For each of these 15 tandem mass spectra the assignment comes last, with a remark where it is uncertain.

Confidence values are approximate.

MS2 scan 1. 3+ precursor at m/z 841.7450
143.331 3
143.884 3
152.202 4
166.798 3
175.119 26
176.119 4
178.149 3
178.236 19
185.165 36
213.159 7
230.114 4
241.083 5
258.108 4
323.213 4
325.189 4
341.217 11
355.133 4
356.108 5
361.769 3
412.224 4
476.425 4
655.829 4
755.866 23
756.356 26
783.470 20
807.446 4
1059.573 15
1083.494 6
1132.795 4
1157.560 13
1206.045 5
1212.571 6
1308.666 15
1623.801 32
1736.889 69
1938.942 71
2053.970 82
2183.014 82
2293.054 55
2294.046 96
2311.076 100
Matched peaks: 175.12 y1 +R | 807.45 y7 | 1308.67 y11 | 755.87 y13^2+ +SD | 1623.80 y14 +I | 1736.89 y15 +L | 1938.94 y17 +SD | 2053.97 y18 +D | 2183.01 y19 +E | 2311.08 y20 +Q | 213.16 b2 +LV | 341.22 b3 +Q | 1083.49 y19-17^2+ | 2293.05 y20-18 | 2294.05 y20-17 | 323.21 b3-18 | 185.17 a2 | 230.11 internal TGA | 258.11 internal QE
Leading candidate: LVQEDSDLISDRDETGAYLIDR
Confidence in the match: 0.90

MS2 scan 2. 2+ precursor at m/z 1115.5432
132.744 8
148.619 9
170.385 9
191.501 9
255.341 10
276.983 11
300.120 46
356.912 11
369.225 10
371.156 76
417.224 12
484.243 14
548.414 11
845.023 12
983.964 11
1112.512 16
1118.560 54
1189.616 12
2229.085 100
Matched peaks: 1118.56 y10 | 1189.62 y11 +A | 300.12 b3 +(ac)-ADA | 371.16 b4 +A | 484.24 b5 +I | 1112.51 b11 | 983.96 b19-18^2+
Leading candidate: (ac)-ADAAIEKNDAAPEEVTSTEVK
Confidence in the match: 0.90

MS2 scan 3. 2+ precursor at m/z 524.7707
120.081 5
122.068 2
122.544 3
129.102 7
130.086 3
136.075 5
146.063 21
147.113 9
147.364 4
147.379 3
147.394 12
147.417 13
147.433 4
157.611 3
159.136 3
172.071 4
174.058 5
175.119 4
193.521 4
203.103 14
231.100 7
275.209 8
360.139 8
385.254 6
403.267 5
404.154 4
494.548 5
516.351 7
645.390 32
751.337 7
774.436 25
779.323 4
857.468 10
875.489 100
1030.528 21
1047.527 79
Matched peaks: 147.11 y1 +K | 275.21 y2 +K | 403.27 y3 +Q | 516.35 y4 +I | 645.39 y5 +E | 774.44 y6 +E | 875.49 y7 +T | 174.06 b1 +(ac)-M | 129.10 y1-18 | 130.09 y1-17 | 385.25 y3-18 | 857.47 y7-18 | 146.06 a1 | 203.10 internal TE-28 | 231.10 internal TE | 360.14 internal TEE
Leading candidate: (ac)-MTEEIQKK
Confidence in the match: 0.99

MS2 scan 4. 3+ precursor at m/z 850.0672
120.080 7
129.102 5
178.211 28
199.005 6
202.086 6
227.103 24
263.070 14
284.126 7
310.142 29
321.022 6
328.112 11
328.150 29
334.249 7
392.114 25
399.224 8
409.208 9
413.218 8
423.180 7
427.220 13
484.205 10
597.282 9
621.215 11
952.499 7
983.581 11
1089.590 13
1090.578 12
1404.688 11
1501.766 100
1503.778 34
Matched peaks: 413.22 y3 +HEK | 1089.59 y9 | 1404.69 y12 +DAE | 1501.77 y13 +P | 263.07 b2 +M(ox)D | 392.11 b3 +E | 621.22 b6 +TGA | 129.10 y1-18 | 328.11 b3-64 | 284.13 internal PDA | 310.14 internal PET-18 | 328.15 internal PET | 427.22 internal PETV | 484.21 internal PDAEA
Leading candidate: M(ox)DETGAPETVPDAEALLELHHEK
Confidence in the match: 0.90

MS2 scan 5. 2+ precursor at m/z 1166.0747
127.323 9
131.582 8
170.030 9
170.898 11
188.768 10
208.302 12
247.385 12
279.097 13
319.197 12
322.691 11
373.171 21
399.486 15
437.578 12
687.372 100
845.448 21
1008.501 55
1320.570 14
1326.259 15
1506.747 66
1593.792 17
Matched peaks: 687.37 y6 | 845.45 y8 +GT | 1008.50 y9 +Y | 1506.75 y14 | 1593.79 y15 +S | 373.17 b4-18
Leading candidate: TTTSIFSSPTNSVYGTPSNLEK
Confidence in the match: 0.60

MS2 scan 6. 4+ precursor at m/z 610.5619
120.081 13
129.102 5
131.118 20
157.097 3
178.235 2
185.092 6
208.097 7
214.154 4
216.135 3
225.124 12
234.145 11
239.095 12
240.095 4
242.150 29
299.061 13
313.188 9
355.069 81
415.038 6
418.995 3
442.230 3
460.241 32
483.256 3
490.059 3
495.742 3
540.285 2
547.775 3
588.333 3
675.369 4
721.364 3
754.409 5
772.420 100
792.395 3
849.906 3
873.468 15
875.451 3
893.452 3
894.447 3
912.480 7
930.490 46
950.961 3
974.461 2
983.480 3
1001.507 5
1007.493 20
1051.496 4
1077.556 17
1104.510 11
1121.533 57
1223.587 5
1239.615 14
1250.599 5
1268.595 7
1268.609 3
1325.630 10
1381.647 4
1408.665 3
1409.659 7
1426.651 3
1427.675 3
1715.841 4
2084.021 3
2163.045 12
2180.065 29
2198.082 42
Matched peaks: 234.15 y2 +SK | 460.24 y4 +PE | 588.33 y5 +K | 675.37 y6 +S | 772.42 y7 +P | 873.47 y8 +T | 930.49 y9 +G | 1077.56 y10 +F | 1715.84 y16 | 950.96 y18^2+ +NA | 2198.08 y21 +PSL | 242.15 b2 +IQ | 129.10 y1-18 | 216.14 y2-18 | 442.23 y4-18 | 754.41 y7-18 | 912.48 y9-18 | 849.91 y16-17^2+ | 2084.02 y20-17 | 2180.07 y21-18 | 225.12 b2-17 | 214.15 a2 | 157.10 internal PS-28 | 185.09 internal PS | 313.19 internal PSK | 483.26 internal PSLNA | 120.08 F immonium
Leading candidate: IQPSLNAHTATNNFGTPSKPESK
Confidence in the match: 0.99

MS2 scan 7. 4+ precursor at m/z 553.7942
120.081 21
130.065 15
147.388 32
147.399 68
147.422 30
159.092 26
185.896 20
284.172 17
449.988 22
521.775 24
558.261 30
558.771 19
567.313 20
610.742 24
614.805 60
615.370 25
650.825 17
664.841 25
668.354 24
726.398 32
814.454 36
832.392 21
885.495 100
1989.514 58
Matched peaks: 284.17 y2 +HK | 814.45 y7 | 885.50 y8 +A | 614.81 b10^2+ | 726.40 y6-17 | 120.08 F immonium | 159.09 W immonium
Leading candidate: LPFNKTEDPWVAAQAFIHK
Confidence in the match: 0.90

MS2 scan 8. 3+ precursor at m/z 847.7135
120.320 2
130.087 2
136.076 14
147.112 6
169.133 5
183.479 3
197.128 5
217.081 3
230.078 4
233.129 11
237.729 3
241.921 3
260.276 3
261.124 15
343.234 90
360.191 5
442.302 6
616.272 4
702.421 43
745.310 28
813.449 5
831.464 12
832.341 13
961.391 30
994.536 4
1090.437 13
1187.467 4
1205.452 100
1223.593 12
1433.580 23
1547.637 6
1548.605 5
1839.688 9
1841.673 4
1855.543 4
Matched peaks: 147.11 y1 +K | 343.23 y3 +PV | 442.30 y4 +V | 702.42 y6 +PY | 831.46 y7 +E | 994.54 y8 +Y | 1223.59 y10 +DN | 616.27 b5 | 745.31 b6 +E | 832.34 b7 +S | 961.39 b8 +E | 1090.44 b9 +E | 1205.45 b10 +D | 1433.58 b12 +ID | 1547.64 b13 +N | 1839.69 b15 +YE | 130.09 y1-17 | 813.45 y7-18 | 1187.47 b10-18 | 169.13 internal VP-28 | 197.13 internal VP | 217.08 internal SE | 230.08 internal DN | 233.13 internal PY-28 | 261.12 internal PY | 360.19 internal PYV | 136.08 Y immonium
Leading candidate: REENSESEEDIDNYEPYVPVK
Confidence in the match: 0.99

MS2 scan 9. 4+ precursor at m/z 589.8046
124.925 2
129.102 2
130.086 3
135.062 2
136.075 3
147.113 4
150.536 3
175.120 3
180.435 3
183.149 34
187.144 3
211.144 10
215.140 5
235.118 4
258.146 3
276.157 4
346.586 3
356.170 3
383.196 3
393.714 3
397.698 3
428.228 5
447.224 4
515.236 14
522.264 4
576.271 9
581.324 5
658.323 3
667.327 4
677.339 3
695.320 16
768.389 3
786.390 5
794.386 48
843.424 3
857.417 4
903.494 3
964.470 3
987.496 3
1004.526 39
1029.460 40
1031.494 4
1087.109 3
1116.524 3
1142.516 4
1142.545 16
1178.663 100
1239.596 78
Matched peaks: 147.11 y1 +K | 276.16 y2 +E | 658.32 y6 | 857.42 y8 +AQ | 1029.46 y10 +GD | 515.24 y10^2+ | 1142.55 y11 +I | 1239.60 y12 +P | 695.32 b6 | 794.39 b7 +V | 397.70 b7^2+ | 1004.53 b9 +PL | 129.10 y1-18 | 130.09 y1-17 | 258.15 y2-18 | 667.33 a6 | 183.15 internal PL-28 | 211.14 internal PL | 235.12 internal PH | 383.20 internal PIGD
Leading candidate: DTMPHLVPLLPIGDAQHSSAEK
Confidence in the match: 0.90

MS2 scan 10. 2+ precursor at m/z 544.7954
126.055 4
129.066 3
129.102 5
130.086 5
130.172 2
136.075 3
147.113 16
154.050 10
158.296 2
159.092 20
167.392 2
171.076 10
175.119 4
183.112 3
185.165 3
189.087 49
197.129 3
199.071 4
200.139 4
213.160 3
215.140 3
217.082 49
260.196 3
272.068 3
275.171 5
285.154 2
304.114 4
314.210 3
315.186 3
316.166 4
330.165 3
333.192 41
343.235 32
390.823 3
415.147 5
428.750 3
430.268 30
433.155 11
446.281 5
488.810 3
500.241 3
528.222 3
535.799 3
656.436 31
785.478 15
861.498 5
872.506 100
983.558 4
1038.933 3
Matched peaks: 147.11 y1 +K | 343.24 y3 +PV | 430.27 y4 +S | 656.44 y6 +II | 785.48 y7 +E | 872.51 y8 +S | 217.08 b2 +SE | 304.11 b3 +S | 433.16 b4 +E | 129.10 y1-18 | 130.09 y1-17 | 199.07 b2-18 | 415.15 b4-18 | 528.22 b5-18 | 189.09 a2 | 535.80 p-18^2+ | 197.13 internal PV | 314.21 internal IIS | 330.17 internal SEI
Leading candidate: SESEIISPVK
Confidence in the match: 0.99

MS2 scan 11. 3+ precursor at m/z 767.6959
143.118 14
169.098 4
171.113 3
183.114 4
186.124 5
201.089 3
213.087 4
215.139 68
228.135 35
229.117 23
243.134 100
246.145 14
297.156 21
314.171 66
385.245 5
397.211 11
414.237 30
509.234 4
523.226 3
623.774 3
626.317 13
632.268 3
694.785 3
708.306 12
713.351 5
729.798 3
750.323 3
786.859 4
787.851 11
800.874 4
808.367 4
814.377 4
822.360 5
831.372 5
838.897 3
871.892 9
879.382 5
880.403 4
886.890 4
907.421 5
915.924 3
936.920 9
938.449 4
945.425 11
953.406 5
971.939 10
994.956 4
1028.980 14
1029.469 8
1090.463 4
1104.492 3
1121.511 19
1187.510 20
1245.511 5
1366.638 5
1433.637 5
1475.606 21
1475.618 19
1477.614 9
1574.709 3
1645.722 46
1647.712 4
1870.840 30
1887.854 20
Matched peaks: 246.15 y2 +QV | 414.24 y4 +PA | 626.32 y6 +PD | 713.35 y7 +S | 1366.64 y14 | 800.87 y16^2+ +PH | 243.13 b2 +LE | 314.17 b3 +A | 1887.85 b20 | 228.14 y2-18 | 229.12 y2-17 | 397.21 y4-17 | 1104.49 y11-17 | 907.42 y19-18^2+ | 1870.84 y20-18 | 215.14 a2 | 143.12 internal AV-28 | 169.10 internal PA | 171.11 internal AV | 201.09 internal EA | 213.09 internal PD | 297.16 internal PAQ | 509.23 internal PDPAQ
Leading candidate: LEAVGSGSPHGSTPSHSSPDPAQV
Confidence in the match: 0.90

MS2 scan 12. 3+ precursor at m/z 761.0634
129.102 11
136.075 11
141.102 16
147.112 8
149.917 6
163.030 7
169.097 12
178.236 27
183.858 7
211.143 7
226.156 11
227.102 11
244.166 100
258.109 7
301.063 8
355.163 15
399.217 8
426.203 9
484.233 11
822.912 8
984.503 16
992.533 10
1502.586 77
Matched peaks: 147.11 y1 +K | 244.17 y2 +P | 992.53 y19^2+ | 169.10 b2 +AP | 355.16 b4 +EG | 426.20 b5 +A | 129.10 y1-18 | 226.16 y2-18 | 141.10 a2 | 227.10 internal PE | 258.11 internal EGA
Leading candidate: APEGAIVLLHAC(cam)AHNPTGIDPK
Confidence in the match: 0.90

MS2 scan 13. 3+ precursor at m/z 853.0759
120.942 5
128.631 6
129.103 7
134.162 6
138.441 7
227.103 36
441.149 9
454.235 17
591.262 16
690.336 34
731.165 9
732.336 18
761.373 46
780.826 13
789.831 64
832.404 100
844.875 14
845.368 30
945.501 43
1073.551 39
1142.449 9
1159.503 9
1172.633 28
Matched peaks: 591.26 y4 | 690.34 y5 +V | 761.37 y6 +A | 832.40 y7 +A | 945.50 y8 +L | 1073.55 y9 +Q | 1172.63 y10 +V | 1159.50 b11 | 227.10 internal PE
Leading candidate: ELVM(ox)NAANGENPEVQLAAVQQC(cam)R
Confidence in the match: 0.90

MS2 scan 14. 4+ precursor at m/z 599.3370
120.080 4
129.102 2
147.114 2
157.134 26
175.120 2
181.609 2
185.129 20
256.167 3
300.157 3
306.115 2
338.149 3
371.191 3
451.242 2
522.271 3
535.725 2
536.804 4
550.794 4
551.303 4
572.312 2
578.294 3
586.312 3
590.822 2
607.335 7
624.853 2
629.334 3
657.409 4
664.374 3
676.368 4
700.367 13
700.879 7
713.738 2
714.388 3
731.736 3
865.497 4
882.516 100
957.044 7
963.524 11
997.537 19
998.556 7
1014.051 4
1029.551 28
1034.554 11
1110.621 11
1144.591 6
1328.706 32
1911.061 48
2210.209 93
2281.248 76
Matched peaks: 175.12 y1 +R | 657.41 y5 | 882.52 y7 +PQ | 997.54 y8 +D | 1110.62 y9 +L | 1911.06 y16 | 713.74 y18^3+ +LD | 2210.21 y19 +A | 2281.25 y20 +A | 185.13 b2 +LA | 256.17 b3 +A | 865.50 y7-17 | 157.13 a2 | 300.16 internal ALD | 371.19 internal AALD
Leading candidate: LAALDPLREPAHLDPQQQLLR
Confidence in the match: 0.90

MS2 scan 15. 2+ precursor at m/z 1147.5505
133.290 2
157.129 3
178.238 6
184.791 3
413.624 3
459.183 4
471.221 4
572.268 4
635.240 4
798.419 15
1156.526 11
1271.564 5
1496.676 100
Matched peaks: 798.42 y6 | 1156.53 y9 +END | 1271.56 y10 +D | 1496.68 b13 | 459.18 internal TDQN | 471.22 internal DQNL
Leading candidate: LLTDQNLPQDENDFFESLR
Confidence in the match: 0.60

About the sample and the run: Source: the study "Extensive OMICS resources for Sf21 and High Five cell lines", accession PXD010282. Species listed for the study: Spodoptera frugiperda and Trichoplusia ni. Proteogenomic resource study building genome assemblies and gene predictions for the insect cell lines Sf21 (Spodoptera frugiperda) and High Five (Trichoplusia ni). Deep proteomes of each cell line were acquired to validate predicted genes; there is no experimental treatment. The digest was prepared with trypsin. Multiply charged fragments may be listed at their singly charged m/z, since the data were charge-deconvoluted.